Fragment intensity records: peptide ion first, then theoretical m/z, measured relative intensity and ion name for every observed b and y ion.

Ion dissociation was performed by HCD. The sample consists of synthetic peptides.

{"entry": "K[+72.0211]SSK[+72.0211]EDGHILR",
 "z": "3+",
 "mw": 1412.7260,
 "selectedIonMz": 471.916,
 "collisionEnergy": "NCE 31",
 "peaks": [[175.119, 0.909, "y1"], [269.677, 0.159, "y4(2+)"], [288.155, 0.907, "b2"], [298.187, 0.522, "y5(2+)"], [355.701, 0.115, "y6(2+)"], [375.187, 0.198, "b3"], [401.287, 0.556, "y3"], [420.222, 0.166, "y7(2+)"], [507.230, 0.078, "b8(2+)"], [520.280, 0.486, "y8(2+)"], [538.346, 0.169, "y4"], [563.796, 0.903, "y9(2+)"], [575.304, 0.073, "b4"], [595.367, 0.313, "y5"], [607.312, 1.000, "y10(2+)"], [710.394, 0.558, "y6"], [819.373, 0.038, "b6"], [839.437, 0.531, "y7"], [876.395, 0.015, "b7"], [1039.553, 0.061, "y8"]]}

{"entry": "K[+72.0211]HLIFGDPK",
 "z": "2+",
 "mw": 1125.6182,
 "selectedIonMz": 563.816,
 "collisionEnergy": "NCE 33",
 "peaks": [[147.113, 0.214, "y1"], [244.166, 1.000, "y2"], [338.182, 0.601, "b2"], [451.266, 0.393, "b3"], [563.282, 0.048, "y5"], [676.366, 0.067, "y6"], [711.419, 0.065, "b5"], [789.451, 0.088, "y7"], [883.467, 0.211, "b7"], [926.509, 0.025, "y8"]]}

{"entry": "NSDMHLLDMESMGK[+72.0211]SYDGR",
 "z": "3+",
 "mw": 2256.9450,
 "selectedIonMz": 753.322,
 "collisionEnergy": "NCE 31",
 "peaks": [[174.087, 0.047, "y3(2+)"], [175.119, 0.243, "y1"], [202.082, 0.156, "b2"], [232.140, 0.407, "y2"], [299.135, 0.443, "y5(2+)"], [317.109, 0.015, "b3"], [347.167, 0.101, "y3"], [349.650, 0.022, "b6(2+)"], [427.704, 0.076, "y7(2+)"], [493.224, 0.068, "y8(2+)"], [510.231, 0.310, "y4"], [536.740, 0.051, "y9(2+)"], [585.209, 0.264, "b5"], [593.747, 0.018, "b10(2+)"], [597.263, 0.903, "y5"], [601.261, 0.014, "y10(2+)"], [698.293, 0.141, "b6"], [780.837, 0.021, "y13(2+)"], [797.379, 0.365, "y6"], [811.377, 0.217, "b7"], [854.400, 1.000, "y7"], [926.404, 0.464, "b8"], [971.429, 0.007, "y16(2+)"], [985.441, 0.244, "y8"], [1013.913, 0.019, "b17(2+)"], [1057.444, 0.146, "b9"], [1072.458, 0.300, "y18(2+)"], [1072.473, 0.300, "y9"], [1186.487, 0.100, "b10"], [1201.515, 0.056, "y10"], [1273.519, 0.024, "b11"]]}

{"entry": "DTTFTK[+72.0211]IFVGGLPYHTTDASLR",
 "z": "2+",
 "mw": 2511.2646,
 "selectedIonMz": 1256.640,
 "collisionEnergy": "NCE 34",
 "peaks": [[175.119, 0.912, "y1"], [288.203, 0.341, "y2"], [446.272, 0.800, "y4"], [766.362, 0.366, "b6"], [879.446, 0.203, "b7"], [1160.569, 0.998, "y10"], [1387.696, 1.000, "y13"], [1486.765, 0.288, "y14"], [1633.833, 0.523, "y15"]]}

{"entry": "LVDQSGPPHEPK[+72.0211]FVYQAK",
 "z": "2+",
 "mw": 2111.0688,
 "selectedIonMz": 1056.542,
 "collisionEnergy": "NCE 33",
 "peaks": [[147.113, 0.255, "y1"], [213.160, 0.302, "b2"], [218.150, 0.627, "y2"], [328.187, 0.070, "b3"], [346.208, 0.295, "y3"], [456.245, 0.068, "b4"], [509.272, 0.830, "y4"], [543.277, 0.102, "b5"], [600.299, 0.052, "b6"], [608.340, 0.233, "y5"], [659.843, 0.084, "y10(2+)"], [679.341, 0.137, "b12(2+)"], [708.370, 0.125, "y11(2+)"], [752.875, 0.100, "b13(2+)"], [755.409, 0.239, "y6"], [756.896, 0.440, "y12(2+)"], [785.407, 0.225, "y13(2+)"], [802.409, 0.067, "b14(2+)"], [828.923, 0.136, "y14(2+)"], [883.941, 0.078, "b15(2+)"], [931.463, 0.331, "b9"], [950.465, 0.144, "y16(2+)"], [1052.578, 1.000, "y8"], [1060.506, 0.834, "b10"], [1181.620, 0.259, "y9"], [1318.679, 0.251, "y10"], [1357.675, 0.243, "b12"], [1415.732, 0.290, "y11"], [1504.743, 0.283, "b13"], [1512.785, 0.265, "y12"], [1569.806, 0.149, "y13"], [1603.812, 0.334, "b14"], [1656.838, 0.162, "y14"], [1766.875, 0.172, "b15"], [1894.933, 0.050, "b16"]]}

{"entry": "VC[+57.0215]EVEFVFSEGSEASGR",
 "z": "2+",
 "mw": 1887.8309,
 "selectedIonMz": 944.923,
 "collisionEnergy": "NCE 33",
 "peaks": [[175.119, 0.404, "y1"], [232.140, 0.051, "y2"], [260.106, 0.348, "b2"], [319.172, 0.082, "y3"], [389.149, 0.773, "b3"], [390.210, 0.117, "y4"], [488.217, 0.137, "b4"], [519.252, 0.046, "y5"], [606.284, 0.066, "y6"], [617.260, 0.057, "b5"], [663.306, 0.326, "y7"], [764.328, 0.089, "b6"], [792.348, 0.166, "y8"], [879.380, 0.583, "y9"], [1026.449, 1.000, "y10"], [1125.517, 0.493, "y11"], [1272.585, 0.508, "y12"], [1401.628, 0.444, "y13"], [1500.697, 0.193, "y14"], [1629.739, 0.151, "y15"]]}

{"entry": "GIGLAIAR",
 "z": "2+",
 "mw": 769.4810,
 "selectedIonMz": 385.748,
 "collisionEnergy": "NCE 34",
 "peaks": [[171.113, 0.259, "b2"], [175.119, 0.252, "y1"], [228.134, 0.117, "b3"], [246.156, 0.070, "y2"], [359.240, 0.115, "y3"], [430.277, 0.460, "y4"], [543.361, 0.087, "y5"], [600.383, 1.000, "y6"]]}

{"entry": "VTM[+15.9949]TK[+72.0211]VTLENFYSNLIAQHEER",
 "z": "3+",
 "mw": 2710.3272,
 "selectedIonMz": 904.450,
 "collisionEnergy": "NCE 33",
 "peaks": [[175.119, 0.259, "y1"], [201.123, 0.178, "b2"], [285.635, 0.027, "y4(2+)"], [304.162, 0.197, "y2"], [348.159, 0.076, "b3"], [385.183, 0.028, "y6(2+)"], [433.204, 0.195, "y3"], [441.725, 0.040, "y7(2+)"], [449.206, 0.204, "b4"], [570.263, 0.410, "y4"], [598.805, 0.052, "y10(2+)"], [649.323, 0.172, "b5"], [676.842, 0.027, "b11(2+)"], [680.336, 0.072, "y11(2+)"], [698.322, 0.279, "y5"], [748.391, 0.066, "b6"], [769.359, 1.000, "y6"], [810.892, 0.082, "y13(2+)"], [875.413, 0.061, "y14(2+)"], [882.443, 0.711, "y7"], [931.955, 0.079, "y15(2+)"], [982.479, 0.153, "y16(2+)"], [995.527, 0.277, "y8"], [1032.013, 0.145, "y17(2+)"], [1091.565, 0.041, "b9"], [1109.570, 0.319, "y9"], [1132.071, 0.038, "y18(2+)"], [1182.595, 0.057, "y19(2+)"], [1196.602, 0.724, "y10"], [1205.608, 0.048, "b10"], [1359.665, 0.480, "y11"], [1506.734, 0.150, "y12"], [1620.776, 0.185, "y13"], [1749.819, 0.087, "y14"]]}

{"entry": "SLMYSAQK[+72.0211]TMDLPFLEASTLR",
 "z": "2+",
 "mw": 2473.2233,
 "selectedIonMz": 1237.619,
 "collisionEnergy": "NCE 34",
 "peaks": [[175.119, 0.367, "y1"], [201.123, 0.351, "b2"], [288.203, 0.121, "y2"], [332.164, 0.235, "b3"], [476.283, 0.117, "y4"], [495.227, 0.052, "b4"], [547.320, 0.278, "y5"], [653.296, 0.040, "b6"], [676.362, 0.169, "y6"], [781.355, 0.044, "b7"], [789.446, 0.107, "y7"], [911.474, 0.124, "y15(2+)"], [936.515, 0.057, "y8"], [964.463, 0.036, "b16(2+)"], [981.471, 0.047, "b8"], [1033.568, 1.000, "y9"], [1146.652, 0.475, "y10"], [1261.679, 0.256, "y11"], [1392.719, 0.189, "y12"], [1493.767, 0.392, "y13"], [1693.883, 0.184, "y14"], [1821.942, 0.056, "y15"]]}